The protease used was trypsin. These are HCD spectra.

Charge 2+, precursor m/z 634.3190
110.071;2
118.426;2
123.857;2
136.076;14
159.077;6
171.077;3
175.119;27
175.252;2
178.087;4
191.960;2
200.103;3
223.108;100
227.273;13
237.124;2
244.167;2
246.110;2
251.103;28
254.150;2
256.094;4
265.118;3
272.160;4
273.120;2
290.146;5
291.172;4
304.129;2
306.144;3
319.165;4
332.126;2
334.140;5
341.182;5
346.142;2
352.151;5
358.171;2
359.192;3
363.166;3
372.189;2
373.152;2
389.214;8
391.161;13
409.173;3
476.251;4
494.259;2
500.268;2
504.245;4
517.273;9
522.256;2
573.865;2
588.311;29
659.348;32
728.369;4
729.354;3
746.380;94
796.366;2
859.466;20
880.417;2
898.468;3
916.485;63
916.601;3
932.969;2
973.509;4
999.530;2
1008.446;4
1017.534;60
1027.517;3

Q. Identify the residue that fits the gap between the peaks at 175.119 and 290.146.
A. The distance between the peaks is 115.027, which fits the residue mass of aspartate (D), 115.027.

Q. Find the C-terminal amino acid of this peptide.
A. Arginine [R].

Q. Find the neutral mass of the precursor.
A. 1266.623 Da = 2 × (m/z − 1.00728).

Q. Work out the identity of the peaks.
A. 175.119 y1; 290.146 y2; 389.214 y3; 517.273 y4; 588.311 y5; 659.348 y6; 746.380 y7; 859.466 y8; 916.485 y9; 1017.534 y10; 251.103 b2; 352.151 b3; 409.173 b4; 522.256 b5; 273.120 y2-NH3; 372.189 y3-NH3; 728.369 y7-H2O; 729.354 y7-NH3; 898.468 y9-H2O; 999.530 y10-H2O; 500.268 y10-H2O++; 334.140 b3-H2O; 391.161 b4-H2O; 504.245 b5-H2O; 223.108 a2; 494.259 a5; 159.077 TG internal; 200.103 AQ internal; 237.124 YT-CO internal; 254.150 TGL-H2O internal; 265.118 YT internal; 272.160 TGL internal; 358.171 SAAQ internal; 359.192 TGLS internal; 136.076 imm(Y)

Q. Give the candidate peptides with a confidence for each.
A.
- SYTGLSAAQVDR, 99%

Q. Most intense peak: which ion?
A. Ion a2 is the peak at m/z 223.108: the first 2 residues (SY), charge 1+, minus CO.

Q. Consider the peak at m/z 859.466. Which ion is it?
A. m/z: 859.466 | Ion: y8 | Description: the last 8 residues (LSAAQVDR), charge 1+